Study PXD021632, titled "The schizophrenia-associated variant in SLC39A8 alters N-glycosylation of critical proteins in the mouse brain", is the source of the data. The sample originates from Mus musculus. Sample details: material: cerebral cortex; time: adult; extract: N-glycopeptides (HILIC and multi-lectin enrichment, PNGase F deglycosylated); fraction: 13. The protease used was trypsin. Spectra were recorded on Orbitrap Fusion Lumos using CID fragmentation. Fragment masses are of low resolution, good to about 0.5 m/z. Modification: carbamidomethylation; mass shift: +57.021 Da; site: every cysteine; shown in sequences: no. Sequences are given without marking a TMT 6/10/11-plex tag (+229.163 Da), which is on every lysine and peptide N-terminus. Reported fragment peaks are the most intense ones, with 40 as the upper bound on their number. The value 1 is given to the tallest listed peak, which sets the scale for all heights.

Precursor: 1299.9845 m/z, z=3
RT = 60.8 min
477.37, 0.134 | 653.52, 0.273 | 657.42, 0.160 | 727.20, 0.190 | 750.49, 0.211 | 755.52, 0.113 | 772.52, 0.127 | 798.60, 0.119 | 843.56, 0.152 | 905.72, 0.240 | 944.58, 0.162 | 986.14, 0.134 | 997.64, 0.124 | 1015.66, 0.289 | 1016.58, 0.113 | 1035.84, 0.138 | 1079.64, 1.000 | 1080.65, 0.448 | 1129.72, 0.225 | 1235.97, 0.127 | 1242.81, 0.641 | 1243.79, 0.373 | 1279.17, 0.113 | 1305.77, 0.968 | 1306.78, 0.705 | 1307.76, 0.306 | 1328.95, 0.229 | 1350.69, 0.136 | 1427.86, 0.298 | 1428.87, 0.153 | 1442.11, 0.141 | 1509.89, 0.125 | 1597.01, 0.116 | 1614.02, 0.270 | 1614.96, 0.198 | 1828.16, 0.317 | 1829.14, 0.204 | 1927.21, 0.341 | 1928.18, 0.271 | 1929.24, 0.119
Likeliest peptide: QSIVN[+0.9840]ATANLGQSVTLVCDADGFPEPTMSWTK selected as M+1 (high, 85%)
Modified residues: deamidation on N5
Molecular formula: C164[13C]8H272N40[15N]2O56S2
Theoretical neutral mass: 3895.9378 Da
From protein: Neural cell adhesion molecule 1 (Ncam1, P13595)
Location: 218-249
Precursor neutral mass: 3896.932 Da (M+1 peak)
Peak labels: 477.37 y2 | 653.52 y9²⁺ | 657.42 b4 | 727.20 y10²⁺ | 750.49 y4 | 755.52 b5-NH3 or y11²⁺ | 772.52 b5 | 843.56 b6 | 905.72 b16-H2O²⁺ | 944.58 b7 | 986.14 y15²⁺ | 997.64 b8-H2O | 1015.66 b8 | 1016.58 b8 isotope | 1035.84 y16²⁺ | 1079.64 y7 | 1080.65 y7 isotope | 1129.72 b9 | 1235.97 y20²⁺ | 1242.81 b10 | 1243.79 b10 isotope | 1305.77 y9 | 1306.78 y9 isotope | 1427.86 b12 | 1428.87 b12 isotope | 1442.11 y24²⁺ | 1509.89 y11 | 1597.01 b14-NH3 | 1614.02 b14 | 1614.96 b14 isotope | 1828.16 b16 | 1829.14 b16 isotope | 1927.21 b17 | 1928.18 b17 isotope